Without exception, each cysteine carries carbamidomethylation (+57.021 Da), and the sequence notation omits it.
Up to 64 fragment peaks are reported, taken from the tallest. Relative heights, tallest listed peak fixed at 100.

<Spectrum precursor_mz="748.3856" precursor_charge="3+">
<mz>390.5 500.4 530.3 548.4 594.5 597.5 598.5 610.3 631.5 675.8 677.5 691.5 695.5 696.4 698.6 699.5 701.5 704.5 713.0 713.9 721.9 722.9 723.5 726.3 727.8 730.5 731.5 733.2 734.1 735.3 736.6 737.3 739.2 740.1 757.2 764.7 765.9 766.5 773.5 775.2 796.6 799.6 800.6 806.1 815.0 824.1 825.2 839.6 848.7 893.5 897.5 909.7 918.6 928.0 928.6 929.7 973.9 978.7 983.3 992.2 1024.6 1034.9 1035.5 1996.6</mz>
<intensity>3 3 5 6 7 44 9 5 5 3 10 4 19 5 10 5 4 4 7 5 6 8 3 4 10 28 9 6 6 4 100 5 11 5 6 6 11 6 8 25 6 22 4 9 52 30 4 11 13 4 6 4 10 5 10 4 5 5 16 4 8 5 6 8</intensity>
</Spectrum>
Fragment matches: 500.4 [y4], 597.5 [y5], 698.6 [y6], 799.6 [y7], 928.6 [y8], 775.2 [y13^2], 848.7 [y14^2], 992.2 [y17^2], 548.4 [b5], 695.5 [b6], 893.5 [b8], 1024.6 [b9], 594.5 [b10^2], 722.9 [b12^2], 773.5 [b13^2], 824.1 [b14^2], 978.7 [b17^2], 765.9 [y13-18^2], 839.6 [y14-18^2], 918.6 [y16-18^2], 983.3 [y17-18^2], 530.3 [b5-18], 677.5 [b6-18], 815.0 [b14-18^2], 598.5 [y5 iso1], 696.4 [b6 iso1], 699.5 [y6 iso1], 800.6 [y7 iso1], 929.7 [y8 iso1]
Candidate: FLEGTFPTMYQETTPIVIR
Reliability: 99%
Other possibilities: none found
Precursor error: +0.3 ppm
Intensity explained: 54%
Bonds covered: 12 of 18
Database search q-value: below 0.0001
Taxon: Magallana gigas
Precursor neutral mass: 2242.135 Da

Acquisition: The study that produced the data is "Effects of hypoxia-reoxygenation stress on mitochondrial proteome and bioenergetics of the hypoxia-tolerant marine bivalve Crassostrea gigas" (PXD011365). Organism(s): Magallana gigas. The study asks how hypoxia-reoxygenation stress changes mitochondrial function and the mitochondrial proteome and phosphoproteome of the hypoxia-tolerant Pacific oyster. Gill mitochondria from oysters exposed to normoxia (control), 24 h hypoxia, or hypoxia followed by 1 h reoxygenation were analysed. Total mitochondrial proteome (n=3 per condition) and phosphoprotein-enriched fractions (n=5 per condition) were measured. Experimental condition: material: gill mitochondria; extract: phosphoprotein-enriched mitochondrial proteins. Digestion protease: trypsin. The fragment scans are low resolution (about ±0.5 m/z).